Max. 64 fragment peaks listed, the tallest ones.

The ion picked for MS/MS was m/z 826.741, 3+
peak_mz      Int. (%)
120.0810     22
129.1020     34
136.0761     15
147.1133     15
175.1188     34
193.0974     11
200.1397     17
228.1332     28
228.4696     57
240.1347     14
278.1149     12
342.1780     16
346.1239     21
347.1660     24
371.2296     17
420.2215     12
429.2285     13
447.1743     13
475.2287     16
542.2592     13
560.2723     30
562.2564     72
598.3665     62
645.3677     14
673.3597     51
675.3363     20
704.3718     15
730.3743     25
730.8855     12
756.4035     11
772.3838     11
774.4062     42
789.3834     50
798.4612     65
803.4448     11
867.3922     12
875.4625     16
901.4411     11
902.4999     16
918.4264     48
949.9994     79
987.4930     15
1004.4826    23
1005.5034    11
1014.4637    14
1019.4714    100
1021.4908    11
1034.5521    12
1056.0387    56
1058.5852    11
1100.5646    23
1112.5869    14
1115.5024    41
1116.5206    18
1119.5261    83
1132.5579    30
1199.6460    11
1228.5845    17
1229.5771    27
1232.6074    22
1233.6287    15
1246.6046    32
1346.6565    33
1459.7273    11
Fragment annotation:
- y1+ +R, 175.1188
- y3+ +GD, 347.1660
- y4+ +Q, 475.2287
- y5+ +S, 562.2564
- y6+ +I, 675.3363
- y7+ +N, 789.3834
- y8+ +E, 918.4264
- y9+ +T, 1019.4714
- y10+ +L, 1132.5579
- y11+ +N, 1246.6046
- b6+, 560.2723
- b7+ +L, 673.3597
- b8+ +T, 774.4062
- b9+ +T, 875.4625
- b10+ +E, 1004.4826
- b11+ +D, 1119.5261
- b12+ +L, 1232.6074
- b13+ +N, 1346.6565
- b14+ +L, 1459.7273
- b14++, 730.3743
- y11-H2O+, 1228.5845
- y11-NH3+, 1229.5771
- b6-H2O+, 542.2592
- b8-H2O+, 756.4035
- b9-H2O++, 429.2285
- b15-NH3++, 772.3838
- a7+, 645.3677
- internal LN-CO, 200.1397
- internal LN, 228.1332
- internal TED, 346.1239
- internal TTED, 447.1743
Possible identities:
#1 RSATSGLTTEDLNLTENISQGDR (prob. 99%)
Modified residues: none | Molecular formula: C99H168N32O42 | Calculated mass: 2477.1994 Da | Bonds covered: 16 of 22 | Source protein: Centrosomal protein of 290 kDa (CEP290, O15078) | Protein positions: 566-588 | Taxon: Homo sapiens | Order not fixed by the main ion series: R1-G6, G21-D22

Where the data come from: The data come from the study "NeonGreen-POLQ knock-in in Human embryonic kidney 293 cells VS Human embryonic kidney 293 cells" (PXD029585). Sample source (organism): Homo sapiens. Experimental condition: strain: HEK-293T; material: nuclear extract; extract: mNeonGreen-Trap immunoprecipitation. Digestion enzyme: trypsin. Data were collected with HCD fragmentation on Orbitrap Exploris 480.